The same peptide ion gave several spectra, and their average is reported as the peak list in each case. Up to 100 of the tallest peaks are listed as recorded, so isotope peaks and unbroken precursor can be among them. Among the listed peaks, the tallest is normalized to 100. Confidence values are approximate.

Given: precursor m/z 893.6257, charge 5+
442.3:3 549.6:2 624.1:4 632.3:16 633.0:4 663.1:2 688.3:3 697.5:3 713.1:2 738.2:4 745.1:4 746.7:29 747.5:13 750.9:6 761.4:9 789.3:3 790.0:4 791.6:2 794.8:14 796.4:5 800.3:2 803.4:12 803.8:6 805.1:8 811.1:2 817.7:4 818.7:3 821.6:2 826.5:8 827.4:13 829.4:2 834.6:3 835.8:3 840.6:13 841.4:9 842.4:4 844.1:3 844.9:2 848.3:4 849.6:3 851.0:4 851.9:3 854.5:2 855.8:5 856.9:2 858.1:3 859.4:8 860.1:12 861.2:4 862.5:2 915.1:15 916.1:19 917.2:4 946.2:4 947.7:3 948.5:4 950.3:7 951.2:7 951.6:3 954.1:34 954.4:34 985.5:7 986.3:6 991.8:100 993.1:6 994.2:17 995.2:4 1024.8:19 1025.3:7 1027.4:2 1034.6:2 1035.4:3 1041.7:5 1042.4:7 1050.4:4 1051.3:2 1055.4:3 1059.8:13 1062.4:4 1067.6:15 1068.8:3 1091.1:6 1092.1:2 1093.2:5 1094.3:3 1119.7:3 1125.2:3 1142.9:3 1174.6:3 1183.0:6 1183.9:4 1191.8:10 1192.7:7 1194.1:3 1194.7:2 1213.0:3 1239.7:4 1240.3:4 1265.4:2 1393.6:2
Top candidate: NDPPM(+15.99)GC(+57.02)ASFTAQVIILNHPGQISAGYSPVLDC(+57.02)HTAHIAC(+57.02)K
Probability: 0.99
Runners-up: none in contention
PTMs: oxidation on M5, carbamidomethylation on C7, carbamidomethylation on C33 and carbamidomethylation on C40
Backbone bonds with an ion: 12 of 40
What each peak is: y13++ = 761.4, y22+++ = 794.8, b15++ = 803.4, y14++ = 805.1, y23+++ = 840.6, b8 = 859.4, b16++ = 860.1, y16++ = 915.1, y26+++ = 954.1, y27+++ = 991.8, y18++ = 994.2, y28+++ = 1024.8, y29+++ = 1067.6, y22++ = 1191.8, b12 = 1265.4, b13 = 1393.6

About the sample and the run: organism=Schizosaccharomyces pombe. Peptides were fragmented with CID. The fragment scans are low resolution (about ±0.5 m/z).